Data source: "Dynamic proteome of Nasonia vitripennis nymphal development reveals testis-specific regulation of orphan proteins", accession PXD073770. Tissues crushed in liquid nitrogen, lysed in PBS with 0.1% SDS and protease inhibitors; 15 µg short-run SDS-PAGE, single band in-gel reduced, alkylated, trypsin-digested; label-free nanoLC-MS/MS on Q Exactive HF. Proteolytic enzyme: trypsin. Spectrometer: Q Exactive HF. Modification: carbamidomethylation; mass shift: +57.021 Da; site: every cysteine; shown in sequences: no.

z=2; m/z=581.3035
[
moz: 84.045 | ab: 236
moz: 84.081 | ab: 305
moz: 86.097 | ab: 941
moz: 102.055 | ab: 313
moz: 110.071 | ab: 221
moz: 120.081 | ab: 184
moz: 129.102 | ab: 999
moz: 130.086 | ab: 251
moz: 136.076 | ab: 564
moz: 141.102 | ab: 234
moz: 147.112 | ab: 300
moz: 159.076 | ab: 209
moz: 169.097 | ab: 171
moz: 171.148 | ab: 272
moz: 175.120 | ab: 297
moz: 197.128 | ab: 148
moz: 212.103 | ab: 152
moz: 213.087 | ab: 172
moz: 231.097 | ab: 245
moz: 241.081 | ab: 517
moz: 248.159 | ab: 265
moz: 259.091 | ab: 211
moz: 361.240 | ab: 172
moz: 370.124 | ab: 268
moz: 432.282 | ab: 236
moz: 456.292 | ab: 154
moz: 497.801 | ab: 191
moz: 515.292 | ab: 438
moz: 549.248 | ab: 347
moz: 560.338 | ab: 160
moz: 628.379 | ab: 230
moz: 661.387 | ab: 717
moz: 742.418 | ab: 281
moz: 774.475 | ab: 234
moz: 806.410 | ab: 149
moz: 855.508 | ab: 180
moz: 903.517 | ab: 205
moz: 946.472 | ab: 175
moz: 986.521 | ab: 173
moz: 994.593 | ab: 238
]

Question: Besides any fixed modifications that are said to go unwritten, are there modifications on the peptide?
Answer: No, none to report.

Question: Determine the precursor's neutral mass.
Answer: (m/z − 1.00728) × 2 = 1160.592 Da.

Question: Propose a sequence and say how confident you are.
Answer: EEELTQALTK
Reliability: 99%
Lower-ranked matches: none close

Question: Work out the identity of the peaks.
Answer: {"immonium E-H2O": 84.045, "immonium K-NH3": 84.081, "immonium L/I": 86.097, "a1": 102.055, "y1-H2O": 129.102, "y1-NH3": 130.086, "y1": 147.112, "a2": 231.097, "b2-H2O": 241.081, "y2": 248.159, "b2": 259.091, "y3": 361.240, "b3-H2O": 370.124, "y4": 432.282, "y5": 560.338, "y6": 661.387, "y7": 774.475, "y8": 903.517}

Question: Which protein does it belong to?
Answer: Myosin heavy chain, non-muscle (A0A7M7PWB7), residues 1100 to 1109 (not unique: other genes encoding it, 3).

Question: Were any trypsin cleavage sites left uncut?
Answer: No, none.

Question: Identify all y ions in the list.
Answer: y1, y2, y3, y4, y5, y6, y7 and y8.